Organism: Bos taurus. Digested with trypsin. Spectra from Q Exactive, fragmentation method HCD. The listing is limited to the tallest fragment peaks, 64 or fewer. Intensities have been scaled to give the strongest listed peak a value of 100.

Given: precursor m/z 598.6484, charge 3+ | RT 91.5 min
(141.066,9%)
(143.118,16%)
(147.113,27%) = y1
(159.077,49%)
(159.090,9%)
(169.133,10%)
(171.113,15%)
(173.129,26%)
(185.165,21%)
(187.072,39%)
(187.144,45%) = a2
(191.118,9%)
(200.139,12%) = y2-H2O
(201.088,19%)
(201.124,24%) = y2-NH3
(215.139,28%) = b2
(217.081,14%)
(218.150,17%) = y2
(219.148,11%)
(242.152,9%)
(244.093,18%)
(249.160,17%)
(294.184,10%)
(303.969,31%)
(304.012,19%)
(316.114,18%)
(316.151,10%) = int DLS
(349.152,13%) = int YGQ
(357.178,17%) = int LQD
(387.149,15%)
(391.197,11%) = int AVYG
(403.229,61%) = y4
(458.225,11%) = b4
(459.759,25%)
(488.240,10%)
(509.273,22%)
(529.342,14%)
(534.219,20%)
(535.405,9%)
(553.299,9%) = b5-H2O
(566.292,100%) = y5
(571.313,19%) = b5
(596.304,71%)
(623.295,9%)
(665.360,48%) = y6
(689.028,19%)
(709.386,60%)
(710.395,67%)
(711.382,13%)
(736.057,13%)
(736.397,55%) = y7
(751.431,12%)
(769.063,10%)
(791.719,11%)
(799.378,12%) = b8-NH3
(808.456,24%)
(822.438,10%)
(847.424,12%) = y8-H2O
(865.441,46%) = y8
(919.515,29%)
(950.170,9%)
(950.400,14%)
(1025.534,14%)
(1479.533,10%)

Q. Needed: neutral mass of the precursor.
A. 1792.923 Da. Working: subtract the proton mass 1.00728 from the m/z, then multiply by 3.

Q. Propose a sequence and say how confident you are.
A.
* TLQDLSASLEAVYGQAK - confident, 99%
Probable co-eluting peptide: DAEAFYASEVLSTNFK, 3+, precursor 597.95. Ions: b2 at 187.07 | b3 at 316.11 | b4 at 387.15 | y4 at 509.27 | b5 at 534.22 | y5 at 596.30 | y6 at 709.39 | y7 at 808.46